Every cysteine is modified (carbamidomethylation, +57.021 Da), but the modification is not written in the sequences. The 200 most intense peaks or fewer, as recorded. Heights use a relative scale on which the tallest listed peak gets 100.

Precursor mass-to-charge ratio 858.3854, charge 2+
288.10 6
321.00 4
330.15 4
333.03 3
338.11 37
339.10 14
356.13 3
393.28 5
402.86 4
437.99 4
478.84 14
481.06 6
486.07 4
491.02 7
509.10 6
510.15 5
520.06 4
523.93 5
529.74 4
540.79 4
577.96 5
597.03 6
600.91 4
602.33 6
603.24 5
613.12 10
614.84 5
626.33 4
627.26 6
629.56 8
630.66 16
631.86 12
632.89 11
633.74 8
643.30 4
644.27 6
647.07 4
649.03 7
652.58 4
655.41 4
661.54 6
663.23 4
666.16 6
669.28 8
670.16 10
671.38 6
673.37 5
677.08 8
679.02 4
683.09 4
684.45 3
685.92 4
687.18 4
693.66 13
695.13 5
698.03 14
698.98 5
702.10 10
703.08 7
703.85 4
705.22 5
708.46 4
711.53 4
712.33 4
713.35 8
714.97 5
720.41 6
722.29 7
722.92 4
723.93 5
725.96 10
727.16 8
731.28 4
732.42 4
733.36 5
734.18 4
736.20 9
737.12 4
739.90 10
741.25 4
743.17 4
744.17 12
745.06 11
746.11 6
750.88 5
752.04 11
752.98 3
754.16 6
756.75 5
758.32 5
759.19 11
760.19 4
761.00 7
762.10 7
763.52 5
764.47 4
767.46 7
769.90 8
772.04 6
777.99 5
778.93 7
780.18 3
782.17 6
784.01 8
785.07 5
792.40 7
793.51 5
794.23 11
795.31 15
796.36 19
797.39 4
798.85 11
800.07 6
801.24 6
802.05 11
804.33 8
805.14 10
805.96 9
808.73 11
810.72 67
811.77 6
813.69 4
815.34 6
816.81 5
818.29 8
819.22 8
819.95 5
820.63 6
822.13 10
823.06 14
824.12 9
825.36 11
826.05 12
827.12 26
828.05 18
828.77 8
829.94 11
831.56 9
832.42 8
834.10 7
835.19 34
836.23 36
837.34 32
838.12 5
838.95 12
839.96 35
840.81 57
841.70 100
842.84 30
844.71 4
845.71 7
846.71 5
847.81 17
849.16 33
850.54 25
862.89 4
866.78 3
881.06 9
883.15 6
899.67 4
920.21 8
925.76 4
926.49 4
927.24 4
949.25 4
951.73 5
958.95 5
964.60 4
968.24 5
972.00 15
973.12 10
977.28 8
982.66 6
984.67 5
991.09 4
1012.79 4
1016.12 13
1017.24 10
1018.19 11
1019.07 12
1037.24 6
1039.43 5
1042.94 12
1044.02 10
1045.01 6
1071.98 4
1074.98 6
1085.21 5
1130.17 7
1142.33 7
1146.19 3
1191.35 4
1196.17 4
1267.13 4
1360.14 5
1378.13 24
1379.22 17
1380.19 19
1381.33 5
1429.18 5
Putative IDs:
1. SIEEDVAHHTSGDYR: 0.85
2. something unlisted: 0.15
Modifications: none
Chemical formula: C71H106N22O28
Theoretical neutral mass: 1714.7547 Da
Share of listed intensity explained: 12%
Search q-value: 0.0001
Marked peaks:
* 338.11 = y2
* 597.03 = y5
* 698.03 = y6
* 835.19 = y7
* 972.00 = y8
* 1142.33 = y10
* 693.66 = y12²⁺
* 744.17 = b7
* 881.06 = b8
* 1018.19 = b9
* 725.96 = b7-H2O
* 849.16 = prec-H2O²⁺
* 698.98 = y6 isotope
* 973.12 = y8 isotope

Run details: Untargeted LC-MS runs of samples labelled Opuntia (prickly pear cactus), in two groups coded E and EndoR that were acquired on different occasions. Digestion enzyme: trypsin. The method of fragmentation was CID. Fragment m/z values are accurate only to about 0.5.